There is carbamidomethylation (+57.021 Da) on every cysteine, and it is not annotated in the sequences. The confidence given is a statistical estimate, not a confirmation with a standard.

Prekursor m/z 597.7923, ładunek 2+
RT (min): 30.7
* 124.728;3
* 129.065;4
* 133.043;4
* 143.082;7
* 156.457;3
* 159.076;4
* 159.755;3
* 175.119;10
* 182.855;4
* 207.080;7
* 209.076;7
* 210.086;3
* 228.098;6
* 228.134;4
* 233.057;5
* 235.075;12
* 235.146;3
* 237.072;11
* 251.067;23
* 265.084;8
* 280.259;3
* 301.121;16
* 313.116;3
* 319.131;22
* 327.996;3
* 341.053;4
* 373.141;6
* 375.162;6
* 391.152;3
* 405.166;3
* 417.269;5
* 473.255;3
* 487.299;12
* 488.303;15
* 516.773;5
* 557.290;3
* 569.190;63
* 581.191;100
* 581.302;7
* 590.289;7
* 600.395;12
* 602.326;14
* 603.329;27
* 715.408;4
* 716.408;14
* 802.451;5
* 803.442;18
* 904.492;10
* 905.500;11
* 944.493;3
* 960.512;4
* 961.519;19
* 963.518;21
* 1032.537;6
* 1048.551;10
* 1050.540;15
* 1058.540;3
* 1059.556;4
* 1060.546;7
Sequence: M[Oxidation]SGTSIDAQIR
Match confidence: probable, 90%
Mods: oxidation on M1 | Monoisotopic mass: 1193.5710 Da | Cleavages seen: 5 of 10 | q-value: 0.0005 | From protein: Formate dehydrogenase (AO090701000046, Q2U9F8)
Identified fragments: 175.119 [y1]; 207.080 [a2]; 228.098 [b3-CH4SO]; 235.075 [b2]; 487.299 [y4]; 602.326 [y5]; 715.408 [y6]; 960.512 [y9]

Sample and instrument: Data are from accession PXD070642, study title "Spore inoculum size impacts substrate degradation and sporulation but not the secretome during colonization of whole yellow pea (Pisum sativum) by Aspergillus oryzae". The study's record names Lathyrus oleraceus and Aspergillus oryzae RIB40. Conditions of this sample: material: aqueous extract of colonized pea; time: 7 days; medium: whole yellow pea (solid-state fermentation). The protease here was trypsin. These spectra were measured on Orbitrap Exploris 480.